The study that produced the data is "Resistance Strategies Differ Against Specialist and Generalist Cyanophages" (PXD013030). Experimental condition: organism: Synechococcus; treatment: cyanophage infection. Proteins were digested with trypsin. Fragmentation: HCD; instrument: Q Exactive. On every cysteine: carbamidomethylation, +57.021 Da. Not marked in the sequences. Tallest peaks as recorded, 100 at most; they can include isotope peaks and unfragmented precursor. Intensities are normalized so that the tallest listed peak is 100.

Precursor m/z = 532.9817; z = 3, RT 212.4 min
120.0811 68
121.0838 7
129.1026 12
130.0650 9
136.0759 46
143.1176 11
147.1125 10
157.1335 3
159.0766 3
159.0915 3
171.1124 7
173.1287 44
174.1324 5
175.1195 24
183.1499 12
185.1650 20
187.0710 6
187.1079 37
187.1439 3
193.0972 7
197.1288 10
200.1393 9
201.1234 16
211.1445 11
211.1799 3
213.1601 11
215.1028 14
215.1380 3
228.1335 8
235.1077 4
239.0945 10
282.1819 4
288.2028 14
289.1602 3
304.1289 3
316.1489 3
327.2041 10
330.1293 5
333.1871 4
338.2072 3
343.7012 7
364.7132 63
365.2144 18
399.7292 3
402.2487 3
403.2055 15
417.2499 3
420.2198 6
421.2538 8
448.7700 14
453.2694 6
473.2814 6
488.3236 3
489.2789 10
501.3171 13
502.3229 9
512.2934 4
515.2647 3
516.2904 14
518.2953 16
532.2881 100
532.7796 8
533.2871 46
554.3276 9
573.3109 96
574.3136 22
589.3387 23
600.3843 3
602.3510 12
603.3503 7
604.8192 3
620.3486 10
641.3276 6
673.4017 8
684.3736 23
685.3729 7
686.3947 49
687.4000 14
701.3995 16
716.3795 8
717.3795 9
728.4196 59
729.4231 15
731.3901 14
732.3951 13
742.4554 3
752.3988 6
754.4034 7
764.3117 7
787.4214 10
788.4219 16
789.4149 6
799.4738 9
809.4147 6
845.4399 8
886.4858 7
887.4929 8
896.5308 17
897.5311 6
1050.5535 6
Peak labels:
Imm-F: 120.0811
Imm-F 13C: 121.0838
y1: 175.1195
a2: 185.1650
b2: 213.1601
int(LGG): 228.1335
y2: 289.1602
b3: 327.2041
y6(2+): 343.7012
y3: 403.2055
y8(2+): 448.7700
y4: 516.2904
b6: 554.3276
y5: 573.3109
y5 13C: 574.3136
a7: 673.4017
b7-NH3: 684.3736
b7-NH3 13C: 685.3729
y6: 686.3947
y6 13C: 687.4000
b7: 701.3995
y7: 799.4738
y8: 896.5308
y8 13C: 897.5311
Possible identities:
- VLNLGGFPLIGINNR, probability 0.99
Share of listed intensity explained: 34%; Neutral mass: 1595.923 Da; Order not fixed by the main ion series: V1-L2, L4-G6